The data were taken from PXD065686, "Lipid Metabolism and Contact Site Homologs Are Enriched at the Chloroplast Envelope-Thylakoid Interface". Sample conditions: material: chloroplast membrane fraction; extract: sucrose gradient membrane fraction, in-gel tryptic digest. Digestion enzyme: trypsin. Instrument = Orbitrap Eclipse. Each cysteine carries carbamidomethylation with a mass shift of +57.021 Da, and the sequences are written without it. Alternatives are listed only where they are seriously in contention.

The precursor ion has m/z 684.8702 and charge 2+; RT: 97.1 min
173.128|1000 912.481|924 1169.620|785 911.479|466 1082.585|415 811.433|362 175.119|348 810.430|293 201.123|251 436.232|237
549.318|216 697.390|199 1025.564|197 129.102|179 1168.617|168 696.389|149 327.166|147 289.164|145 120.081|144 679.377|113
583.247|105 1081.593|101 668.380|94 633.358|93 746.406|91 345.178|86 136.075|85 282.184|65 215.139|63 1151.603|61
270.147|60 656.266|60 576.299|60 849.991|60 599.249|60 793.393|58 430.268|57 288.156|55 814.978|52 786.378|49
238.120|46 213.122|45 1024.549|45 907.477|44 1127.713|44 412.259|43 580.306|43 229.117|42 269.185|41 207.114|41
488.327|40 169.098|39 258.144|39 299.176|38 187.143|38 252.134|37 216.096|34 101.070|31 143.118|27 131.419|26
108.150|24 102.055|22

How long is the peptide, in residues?
12 residues in total.

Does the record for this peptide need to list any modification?
The answer is no.

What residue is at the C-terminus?
Arginine, symbol R.

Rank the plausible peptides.
SLSGLTNFLFNR
Conf.: 0.99
Next best: n/a

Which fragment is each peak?
- 120.081: F immonium
- 173.128: a2
- 175.119: y1
- 187.143: internal LT-28
- 201.123: b2
- 215.139: internal LT
- 258.144: internal LSG
- 270.147: b3-18
- 288.156: b3
- 289.164: y2
- 327.166: b4-18
- 345.178: b4
- 436.232: y3
- 549.318: y4
- 576.299: y10-17^2
- 696.389: y5
- 793.393: y6-17
- 810.430: y6
- 911.479: y7
- 1024.549: y8
- 1081.593: y9
- 1151.603: y10-17
- 1168.617: y10

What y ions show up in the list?
y1, y2, y3, y4, y5, y6, y7, y8, y9 and y10.

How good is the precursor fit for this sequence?
We calculate m/z 684.8672, so the error is +4.5 ppm.